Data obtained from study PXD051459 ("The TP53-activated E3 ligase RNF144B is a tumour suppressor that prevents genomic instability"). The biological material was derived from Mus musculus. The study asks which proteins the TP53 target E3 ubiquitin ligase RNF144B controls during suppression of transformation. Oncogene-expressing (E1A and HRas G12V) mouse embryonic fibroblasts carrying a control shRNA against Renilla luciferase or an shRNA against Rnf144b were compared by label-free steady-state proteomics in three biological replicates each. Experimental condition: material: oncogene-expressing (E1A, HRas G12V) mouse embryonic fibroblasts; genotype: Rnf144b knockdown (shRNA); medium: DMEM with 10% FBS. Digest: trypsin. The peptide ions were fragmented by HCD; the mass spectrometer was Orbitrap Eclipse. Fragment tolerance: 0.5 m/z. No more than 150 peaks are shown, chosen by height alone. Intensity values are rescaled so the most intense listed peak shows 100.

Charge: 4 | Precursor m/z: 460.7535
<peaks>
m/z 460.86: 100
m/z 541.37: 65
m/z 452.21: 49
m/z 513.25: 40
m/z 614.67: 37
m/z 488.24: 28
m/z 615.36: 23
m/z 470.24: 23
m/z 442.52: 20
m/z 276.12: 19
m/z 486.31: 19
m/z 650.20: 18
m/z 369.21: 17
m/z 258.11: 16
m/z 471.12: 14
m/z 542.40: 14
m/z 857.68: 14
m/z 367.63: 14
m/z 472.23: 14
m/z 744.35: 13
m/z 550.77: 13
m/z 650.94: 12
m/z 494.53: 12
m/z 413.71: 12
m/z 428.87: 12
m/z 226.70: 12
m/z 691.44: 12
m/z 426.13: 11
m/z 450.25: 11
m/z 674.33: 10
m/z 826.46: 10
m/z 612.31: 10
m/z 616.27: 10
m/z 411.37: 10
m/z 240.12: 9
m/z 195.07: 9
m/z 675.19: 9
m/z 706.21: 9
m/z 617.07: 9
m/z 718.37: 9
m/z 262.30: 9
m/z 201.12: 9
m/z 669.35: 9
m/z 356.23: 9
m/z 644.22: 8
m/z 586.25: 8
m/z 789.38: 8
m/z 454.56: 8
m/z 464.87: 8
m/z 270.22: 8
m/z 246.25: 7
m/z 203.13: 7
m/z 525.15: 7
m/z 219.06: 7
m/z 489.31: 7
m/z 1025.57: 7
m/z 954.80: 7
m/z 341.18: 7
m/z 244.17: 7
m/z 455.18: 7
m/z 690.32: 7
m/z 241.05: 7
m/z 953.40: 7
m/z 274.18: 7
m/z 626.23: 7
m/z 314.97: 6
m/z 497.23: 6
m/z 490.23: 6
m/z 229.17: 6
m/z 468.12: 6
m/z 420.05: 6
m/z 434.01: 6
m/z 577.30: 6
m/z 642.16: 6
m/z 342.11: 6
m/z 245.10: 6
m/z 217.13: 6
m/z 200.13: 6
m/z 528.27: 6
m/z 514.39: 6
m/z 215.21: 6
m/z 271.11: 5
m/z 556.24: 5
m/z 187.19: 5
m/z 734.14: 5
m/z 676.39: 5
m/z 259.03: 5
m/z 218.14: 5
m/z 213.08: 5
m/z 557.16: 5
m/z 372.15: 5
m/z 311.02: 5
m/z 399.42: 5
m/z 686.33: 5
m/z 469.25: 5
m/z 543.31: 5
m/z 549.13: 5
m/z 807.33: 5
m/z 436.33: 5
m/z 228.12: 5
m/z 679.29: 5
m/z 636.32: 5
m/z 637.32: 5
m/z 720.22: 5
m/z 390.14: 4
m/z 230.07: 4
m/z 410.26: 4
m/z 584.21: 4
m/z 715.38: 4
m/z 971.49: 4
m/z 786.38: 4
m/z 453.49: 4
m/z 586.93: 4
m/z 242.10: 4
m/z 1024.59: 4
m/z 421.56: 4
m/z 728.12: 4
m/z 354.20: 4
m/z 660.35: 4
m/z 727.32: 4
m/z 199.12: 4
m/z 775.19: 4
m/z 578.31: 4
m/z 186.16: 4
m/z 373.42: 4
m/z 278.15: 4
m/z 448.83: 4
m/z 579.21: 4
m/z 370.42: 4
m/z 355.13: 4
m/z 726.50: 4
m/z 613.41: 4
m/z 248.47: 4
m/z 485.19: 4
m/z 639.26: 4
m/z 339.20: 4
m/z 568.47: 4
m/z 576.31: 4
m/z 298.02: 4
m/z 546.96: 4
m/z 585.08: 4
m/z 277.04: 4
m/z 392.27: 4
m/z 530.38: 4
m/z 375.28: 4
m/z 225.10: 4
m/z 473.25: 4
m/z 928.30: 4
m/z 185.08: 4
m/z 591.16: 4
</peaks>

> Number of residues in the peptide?
Number of residues: 17.

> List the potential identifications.
1. RIVTAAGAENIQKPDEK: 99%

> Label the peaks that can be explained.
* 258.11 = y(2)-H2O
* 270.22 = b(2)
* 276.12 = y(2)
* 369.21 = b(3)
* 470.24 = b(4)
* 486.31 = y(8) 2+
* 488.24 = y(4)
* 489.31 = y(4) 13C
* 541.37 = b(5)
* 542.40 = b(5) 13C
* 550.77 = y(9) 2+
* 586.25 = y(10) 2+
* 612.31 = b(6)
* 613.41 = b(6) 13C
* 614.67 = y(11) 2+
* 616.27 = y(5)
* 669.35 = b(7)
* 744.35 = y(6)
* 971.49 = y(8)

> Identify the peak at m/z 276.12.
You are looking at y(2) at m/z 276.12, which corresponds to the last 2 residues (EK), charge 1+.

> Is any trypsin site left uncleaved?
1 skipped, after R1.

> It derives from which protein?
Sister chromatid cohesion protein PDS5 homolog A (Pds5a, Q6A026), residues 1238 to 1254.